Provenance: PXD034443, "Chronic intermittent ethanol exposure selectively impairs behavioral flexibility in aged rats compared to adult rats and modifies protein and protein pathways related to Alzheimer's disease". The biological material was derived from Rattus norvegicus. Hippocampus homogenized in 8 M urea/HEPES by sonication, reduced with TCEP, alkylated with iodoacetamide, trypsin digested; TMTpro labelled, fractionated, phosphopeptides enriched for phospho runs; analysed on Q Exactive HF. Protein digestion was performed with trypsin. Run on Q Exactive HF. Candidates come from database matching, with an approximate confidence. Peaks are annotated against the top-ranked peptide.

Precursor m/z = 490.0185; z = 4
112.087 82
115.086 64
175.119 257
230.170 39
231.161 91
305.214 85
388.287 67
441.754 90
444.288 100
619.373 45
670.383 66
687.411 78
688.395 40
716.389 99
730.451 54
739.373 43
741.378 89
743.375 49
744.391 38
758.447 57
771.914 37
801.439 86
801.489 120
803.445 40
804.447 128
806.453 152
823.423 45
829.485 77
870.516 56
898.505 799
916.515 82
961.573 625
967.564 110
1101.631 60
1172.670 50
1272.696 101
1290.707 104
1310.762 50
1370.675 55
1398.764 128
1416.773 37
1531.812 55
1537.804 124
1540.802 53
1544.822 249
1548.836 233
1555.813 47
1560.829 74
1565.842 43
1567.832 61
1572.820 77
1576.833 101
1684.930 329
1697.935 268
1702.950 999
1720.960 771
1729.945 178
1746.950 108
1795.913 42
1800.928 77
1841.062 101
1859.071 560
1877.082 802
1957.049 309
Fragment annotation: 112.09 -> imm. R-NH3 | 175.12 -> y1+ | 231.16 -> b1++ | 305.21 -> cleaved tag | 670.38 -> b3-NH3+ | 687.41 -> b3+ | 730.45 -> a4+ | 758.45 -> b4+ | 801.49 -> a5+ | 829.49 -> b5+ | 898.51 -> b6-H3PO4+ | 961.57 -> y5+ | 1101.63 -> y7-H3PO4+ | 1172.67 -> y8-H3PO4+ | 1398.76 -> y10-H3PO4+ | 1957.05 -> precursor+
Suggested sequence: (+304.21)-RPEAAS(+79.97)PQK(+304.21)ER
Assignment confidence: near certain
PTMs: a TMTpro tag on the N-terminus, phosphorylation on S6 and a TMTpro tag on K9; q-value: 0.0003; Measured neutral mass: 1956.045 Da